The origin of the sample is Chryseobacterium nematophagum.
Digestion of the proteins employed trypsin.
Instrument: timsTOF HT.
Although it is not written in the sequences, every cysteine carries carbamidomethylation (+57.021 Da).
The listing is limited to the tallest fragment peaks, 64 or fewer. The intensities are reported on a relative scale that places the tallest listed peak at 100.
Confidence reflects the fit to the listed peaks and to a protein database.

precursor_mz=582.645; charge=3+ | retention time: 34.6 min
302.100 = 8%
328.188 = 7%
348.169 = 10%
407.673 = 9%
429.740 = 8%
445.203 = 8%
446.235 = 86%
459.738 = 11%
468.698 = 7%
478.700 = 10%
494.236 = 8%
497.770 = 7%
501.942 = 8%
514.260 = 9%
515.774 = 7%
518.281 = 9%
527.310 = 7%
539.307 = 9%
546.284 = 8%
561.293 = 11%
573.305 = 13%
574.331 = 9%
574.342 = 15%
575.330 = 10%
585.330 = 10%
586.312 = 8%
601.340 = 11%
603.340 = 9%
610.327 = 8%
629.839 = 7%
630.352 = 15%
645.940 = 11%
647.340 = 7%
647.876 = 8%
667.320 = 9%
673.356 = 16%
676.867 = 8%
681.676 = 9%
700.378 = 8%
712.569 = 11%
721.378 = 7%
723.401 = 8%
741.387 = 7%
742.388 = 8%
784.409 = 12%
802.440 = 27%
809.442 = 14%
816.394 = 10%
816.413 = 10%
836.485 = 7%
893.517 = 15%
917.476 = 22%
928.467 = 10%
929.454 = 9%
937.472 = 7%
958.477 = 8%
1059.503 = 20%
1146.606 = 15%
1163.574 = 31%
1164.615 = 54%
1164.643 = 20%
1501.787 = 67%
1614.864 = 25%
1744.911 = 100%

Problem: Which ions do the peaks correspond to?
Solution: 446.235 [y4] | 574.331 [y5] | 802.440 [y7] | 917.476 [y8] | 515.774 [y9 2+] | 629.839 [y11 2+] | 1501.787 [y13] | 1614.864 [y14] | 601.340 [b5] | 1059.503 [b9] | 742.388 [y13-H2O 2+]

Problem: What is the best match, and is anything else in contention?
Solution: MIDKLN(deam)IDDIKPSSR (confidence 98%)

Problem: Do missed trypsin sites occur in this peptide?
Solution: No cut occurred after K4, so the count is 1.

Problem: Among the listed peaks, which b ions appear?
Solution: b5 and b9.

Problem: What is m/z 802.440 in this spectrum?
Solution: m/z 802.440 is labelled y7, which refers to the last 7 residues (DIKPSSR), charge 1+.